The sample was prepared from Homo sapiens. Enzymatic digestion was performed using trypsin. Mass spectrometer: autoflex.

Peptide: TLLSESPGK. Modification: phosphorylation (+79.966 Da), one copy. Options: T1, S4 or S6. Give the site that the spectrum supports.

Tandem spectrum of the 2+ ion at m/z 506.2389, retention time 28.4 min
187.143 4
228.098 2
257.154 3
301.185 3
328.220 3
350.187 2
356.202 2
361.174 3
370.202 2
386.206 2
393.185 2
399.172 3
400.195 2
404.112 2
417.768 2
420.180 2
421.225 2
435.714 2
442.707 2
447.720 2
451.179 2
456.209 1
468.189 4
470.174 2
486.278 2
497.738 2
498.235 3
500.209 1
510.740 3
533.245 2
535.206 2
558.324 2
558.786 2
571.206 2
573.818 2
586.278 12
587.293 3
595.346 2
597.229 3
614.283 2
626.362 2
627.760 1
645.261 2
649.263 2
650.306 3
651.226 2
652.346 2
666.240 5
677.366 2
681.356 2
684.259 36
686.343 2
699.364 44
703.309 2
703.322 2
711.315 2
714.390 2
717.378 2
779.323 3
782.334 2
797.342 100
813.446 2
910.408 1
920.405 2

The peptide is TLLSES(ph)PGK; the site is S6. S6 accounts for y4 at 468.189 and y5 at 597.229, which S4 cannot do. Localization to S6 is in line with y4 at 468.189, y6 at 684.259 and y7 at 797.342; localization to T1 is not.

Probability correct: 99%
Labelled peaks: y3 +PGK at 301.185, y4 +S(ph) at 468.189, y5 +E at 597.229, y6 +S at 684.259, y7 +L at 797.342, y7^2 at 399.172, b3 +TLL at 328.220, y4-H3PO4 at 370.202, y6-H3PO4 at 586.278, y6-H2O at 666.240, y7-H3PO4 at 699.364, y7-H2O at 779.323, y7-H3PO4^2 at 350.187, a2 at 187.143